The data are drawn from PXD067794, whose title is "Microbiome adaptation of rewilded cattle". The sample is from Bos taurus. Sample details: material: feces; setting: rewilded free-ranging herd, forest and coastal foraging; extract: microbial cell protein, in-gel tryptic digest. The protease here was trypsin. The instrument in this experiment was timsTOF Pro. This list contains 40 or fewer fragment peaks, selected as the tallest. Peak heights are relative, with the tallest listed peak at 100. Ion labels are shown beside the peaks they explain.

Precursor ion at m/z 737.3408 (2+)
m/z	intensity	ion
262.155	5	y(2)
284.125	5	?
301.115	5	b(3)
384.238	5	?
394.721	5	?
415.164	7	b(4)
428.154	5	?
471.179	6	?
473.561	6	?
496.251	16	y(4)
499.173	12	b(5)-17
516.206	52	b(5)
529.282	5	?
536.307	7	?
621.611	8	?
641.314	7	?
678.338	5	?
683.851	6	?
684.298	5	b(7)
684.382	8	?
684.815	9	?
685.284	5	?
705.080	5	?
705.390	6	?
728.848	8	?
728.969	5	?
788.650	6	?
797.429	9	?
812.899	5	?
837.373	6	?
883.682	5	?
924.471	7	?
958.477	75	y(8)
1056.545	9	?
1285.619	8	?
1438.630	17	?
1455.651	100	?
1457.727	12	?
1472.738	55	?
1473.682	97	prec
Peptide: ADNNTPAFFAYSR
P(correct): 0.99
Modifications: none
Elemental formula: C66H92N18O21
Mass error: -0.9 ppm
Organism: Bos taurus
Residues the ladder does not order: A1-N3, P6-A7, A10-Y11, S12-R13